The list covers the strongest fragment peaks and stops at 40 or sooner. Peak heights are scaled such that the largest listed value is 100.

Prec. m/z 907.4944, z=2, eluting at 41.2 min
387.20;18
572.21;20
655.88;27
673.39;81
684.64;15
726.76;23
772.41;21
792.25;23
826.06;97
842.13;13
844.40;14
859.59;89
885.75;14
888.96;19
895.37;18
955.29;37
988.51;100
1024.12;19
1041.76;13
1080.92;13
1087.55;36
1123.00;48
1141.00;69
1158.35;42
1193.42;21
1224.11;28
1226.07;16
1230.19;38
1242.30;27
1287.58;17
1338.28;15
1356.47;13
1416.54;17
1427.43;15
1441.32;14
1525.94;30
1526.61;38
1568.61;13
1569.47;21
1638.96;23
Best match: VIGQEEAVESVTNAVLR
Probability correct: 0.99
Calculated monoisotopic mass: 1812.9581 Da
Error: +8.9 ppm
Bond coverage: 12 of 16
Organism: Trichococcus patagoniensis
Precursor neutral mass: 1812.974 Da
Marked peaks: 988.51 y9, 826.06 b8, 859.59 y8, 673.39 y6, 1158.35 y11, 1526.61 b15, 955.29 b9, 1087.55 y10, 1242.30 b12, 792.25 y15-H2O++, 772.41 y7, 572.21 y5, 387.20 y3, 1287.58 y12, 1416.54 y13, 1427.43 b14, 1356.47 b13

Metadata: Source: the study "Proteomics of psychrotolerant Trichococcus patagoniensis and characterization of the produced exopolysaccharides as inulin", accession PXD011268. The analysed material came from Trichococcus patagoniensis. The peptides result from digestion with trypsin. Spectra from LTQ Orbitrap, fragmentation method CID. MS2 resolution: low (0.5 m/z tolerance).